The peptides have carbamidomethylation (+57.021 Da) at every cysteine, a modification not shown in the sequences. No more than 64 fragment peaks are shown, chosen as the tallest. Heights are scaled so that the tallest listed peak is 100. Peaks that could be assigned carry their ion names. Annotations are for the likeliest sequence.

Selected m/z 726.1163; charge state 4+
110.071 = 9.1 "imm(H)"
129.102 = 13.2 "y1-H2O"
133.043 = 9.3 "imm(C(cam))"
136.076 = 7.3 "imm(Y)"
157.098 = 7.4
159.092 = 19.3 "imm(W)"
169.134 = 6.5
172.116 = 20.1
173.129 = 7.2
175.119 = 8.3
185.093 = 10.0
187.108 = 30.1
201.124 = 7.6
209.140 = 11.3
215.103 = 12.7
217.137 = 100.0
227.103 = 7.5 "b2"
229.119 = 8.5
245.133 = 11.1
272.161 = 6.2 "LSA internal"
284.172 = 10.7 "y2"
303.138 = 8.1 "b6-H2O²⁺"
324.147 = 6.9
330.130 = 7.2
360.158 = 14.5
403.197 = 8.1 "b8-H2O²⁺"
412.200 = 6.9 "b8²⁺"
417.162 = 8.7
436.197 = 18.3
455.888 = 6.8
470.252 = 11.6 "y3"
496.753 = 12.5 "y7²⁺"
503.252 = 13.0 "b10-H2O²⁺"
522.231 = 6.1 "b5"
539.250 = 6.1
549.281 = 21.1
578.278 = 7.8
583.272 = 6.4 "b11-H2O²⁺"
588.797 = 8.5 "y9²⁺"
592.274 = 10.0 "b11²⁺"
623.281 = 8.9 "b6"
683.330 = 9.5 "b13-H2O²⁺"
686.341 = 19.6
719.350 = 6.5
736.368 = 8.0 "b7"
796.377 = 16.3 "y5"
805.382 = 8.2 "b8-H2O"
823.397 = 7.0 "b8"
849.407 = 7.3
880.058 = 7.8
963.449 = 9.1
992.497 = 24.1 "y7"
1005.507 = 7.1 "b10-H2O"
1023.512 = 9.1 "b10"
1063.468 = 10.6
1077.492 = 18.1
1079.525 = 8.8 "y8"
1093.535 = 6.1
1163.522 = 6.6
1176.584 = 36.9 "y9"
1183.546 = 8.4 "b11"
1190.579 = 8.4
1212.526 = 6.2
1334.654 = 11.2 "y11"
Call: PETGHTISLSCLSALGTPSPVYYWHK
How sure: 90%
Could also be: none close
Modifications: only the fixed ones
Elemental formula: C132H197N33O39S
Calculated mass: 2900.4167 Da
Precursor mass error: +6.7 ppm
Bonds covered: 14 of 25
Species: Homo sapiens
Order not shown by the fragments: P1-E2, T3-H5, L9-S10, L12-L15, G16-T17, P20-V21, H25-K26

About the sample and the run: The sample was prepared from Homo sapiens. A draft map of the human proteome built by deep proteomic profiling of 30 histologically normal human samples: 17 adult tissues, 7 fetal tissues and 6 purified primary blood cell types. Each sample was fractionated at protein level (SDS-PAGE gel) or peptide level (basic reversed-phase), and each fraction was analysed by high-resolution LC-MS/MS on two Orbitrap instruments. Proteolysis was carried out with trypsin. Note that fragmentation was by HCD.